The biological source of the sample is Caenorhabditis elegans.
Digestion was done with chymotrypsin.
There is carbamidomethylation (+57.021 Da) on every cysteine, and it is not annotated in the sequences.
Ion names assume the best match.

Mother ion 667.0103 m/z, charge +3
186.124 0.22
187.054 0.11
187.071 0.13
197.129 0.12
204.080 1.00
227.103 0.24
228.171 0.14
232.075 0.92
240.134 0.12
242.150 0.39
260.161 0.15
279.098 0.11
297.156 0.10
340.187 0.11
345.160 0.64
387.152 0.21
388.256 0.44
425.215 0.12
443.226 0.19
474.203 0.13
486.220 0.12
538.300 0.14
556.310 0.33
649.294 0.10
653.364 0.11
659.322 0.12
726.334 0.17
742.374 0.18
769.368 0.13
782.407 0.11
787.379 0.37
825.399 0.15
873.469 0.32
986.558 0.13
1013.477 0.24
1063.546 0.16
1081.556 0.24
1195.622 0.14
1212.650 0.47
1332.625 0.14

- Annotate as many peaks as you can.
  y2 +QL	260.161
y3 +K	388.256
y8	873.469
y9 +I	986.558
y11 +PE	1212.650
b2 +CA	232.075
b3 +L	345.160
b4 +E	474.203
b6 +GK	659.322
b7 +Q	787.379
b9 +PE	1013.477
y2-H2O	242.150
y11-NH3	1195.622
b7-H2O	769.368
a2	204.080
internal-GK	186.124
internal-EG	187.071
internal-PE	227.103
internal-VK	228.171
internal-PEI	340.187
internal-GEEA	387.152
internal-EGKQ	443.226

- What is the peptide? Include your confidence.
  1. CALEGKQPEIGEEAVKQL (prob. 99%)

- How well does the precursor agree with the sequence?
  The computed m/z is 667.0103; the error is therefore -0.1 ppm.

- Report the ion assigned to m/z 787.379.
  That's b7 at m/z 787.379, in other words the first 7 residues (CALEGKQ), charge 1+.

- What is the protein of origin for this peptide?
  Elongation factor Tu, mitochondrial (tufm-1, G5ECM6), residues 217 to 234; number of other genes with the same peptide: 1.